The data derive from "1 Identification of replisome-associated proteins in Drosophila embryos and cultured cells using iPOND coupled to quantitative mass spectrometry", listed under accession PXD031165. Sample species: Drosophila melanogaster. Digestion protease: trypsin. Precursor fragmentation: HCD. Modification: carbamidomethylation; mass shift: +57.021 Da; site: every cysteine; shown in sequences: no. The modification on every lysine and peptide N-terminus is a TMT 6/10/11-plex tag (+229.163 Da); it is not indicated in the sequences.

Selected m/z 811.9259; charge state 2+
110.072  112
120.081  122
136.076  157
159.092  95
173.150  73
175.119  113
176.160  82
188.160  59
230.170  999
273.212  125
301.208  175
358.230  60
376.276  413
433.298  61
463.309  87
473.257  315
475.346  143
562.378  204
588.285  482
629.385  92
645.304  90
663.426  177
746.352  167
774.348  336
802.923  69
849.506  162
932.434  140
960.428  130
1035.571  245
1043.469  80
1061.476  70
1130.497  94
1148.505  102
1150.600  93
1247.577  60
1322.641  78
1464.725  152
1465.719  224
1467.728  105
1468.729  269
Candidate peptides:
- AGDDGEWTSVK, confident
Precursor error: +1.2 ppm
Bond coverage: 10 of 10
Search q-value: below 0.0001
Protein match: Eukaryotic translation initiation factor 3 subunit A (eIF3a, Q9VN25)
Position in protein: 1128-1138
Peak annotations:
* 230.170 = cleaved tag
* 588.285 = b4
* 376.276 = y1
* 774.348 = b6
* 473.257 = b3
* 1035.571 = y7
* 562.378 = y3
* 663.426 = y4
* 301.208 = b1
* 746.352 = a6
* 849.506 = y5
* 475.346 = y2
* 932.434 = a7
* 960.428 = b7
* 273.212 = a1
* 1148.505 = b9
* 159.092 = immonium W
* 1130.497 = b9-H2O
* 1150.600 = y8
* 645.304 = b5
* 1043.469 = b8-H2O
* 1322.641 = y10
* 1061.476 = b8
* 802.923 = p-H2O²⁺
* 1247.577 = b10
* 358.230 = b2